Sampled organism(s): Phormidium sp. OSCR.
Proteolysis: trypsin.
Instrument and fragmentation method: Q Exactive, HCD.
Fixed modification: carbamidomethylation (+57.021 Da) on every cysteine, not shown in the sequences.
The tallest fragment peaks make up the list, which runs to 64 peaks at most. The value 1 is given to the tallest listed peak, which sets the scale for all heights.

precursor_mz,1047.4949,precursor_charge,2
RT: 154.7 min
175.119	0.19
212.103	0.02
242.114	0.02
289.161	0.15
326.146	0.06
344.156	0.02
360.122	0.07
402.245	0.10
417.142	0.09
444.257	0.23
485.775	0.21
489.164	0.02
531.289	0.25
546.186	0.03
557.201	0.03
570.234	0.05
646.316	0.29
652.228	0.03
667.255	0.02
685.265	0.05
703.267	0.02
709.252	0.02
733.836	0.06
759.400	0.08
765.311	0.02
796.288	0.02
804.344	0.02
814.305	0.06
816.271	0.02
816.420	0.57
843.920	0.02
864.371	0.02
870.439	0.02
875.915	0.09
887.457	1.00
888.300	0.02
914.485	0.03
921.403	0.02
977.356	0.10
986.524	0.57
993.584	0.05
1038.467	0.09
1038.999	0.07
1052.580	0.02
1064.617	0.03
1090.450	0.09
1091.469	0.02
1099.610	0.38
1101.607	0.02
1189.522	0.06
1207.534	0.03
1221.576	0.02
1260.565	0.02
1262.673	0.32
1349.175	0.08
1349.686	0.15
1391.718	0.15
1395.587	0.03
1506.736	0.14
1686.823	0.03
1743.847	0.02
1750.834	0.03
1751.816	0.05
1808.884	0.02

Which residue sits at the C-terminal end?
R = arginine.

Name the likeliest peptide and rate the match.
AGGTGPM(ox)DEYLVAGIDEINR
Estimated probability: 99%

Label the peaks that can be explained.
175.119 y1
289.161 y2
402.245 y3
531.289 y4
646.316 y5
759.400 y6
816.420 y7
887.457 y8
986.524 y9
1099.610 y10
1262.673 y11
1391.718 y12
1506.736 y13
1750.834 y15
875.915 y15^2+
344.156 b5
703.267 b8
1207.534 b12
870.439 y8-NH3
1686.823 y15-CH4SO
843.920 y15-CH4SO^2+
1743.847 y16-CH4SO
326.146 b5-H2O
570.234 b7-H2O
685.265 b8-H2O
814.305 b9-H2O
1090.450 b11-H2O
1189.522 b12-H2O
1260.565 b13-H2O
360.122 int PM(ox)D
417.142 int GPM(ox)D
489.164 int PM(ox)DE
652.228 int PM(ox)DEY
765.311 int PM(ox)DEYL

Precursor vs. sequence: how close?
By calculation the m/z is 1047.4940, which means an error of +0.8 ppm.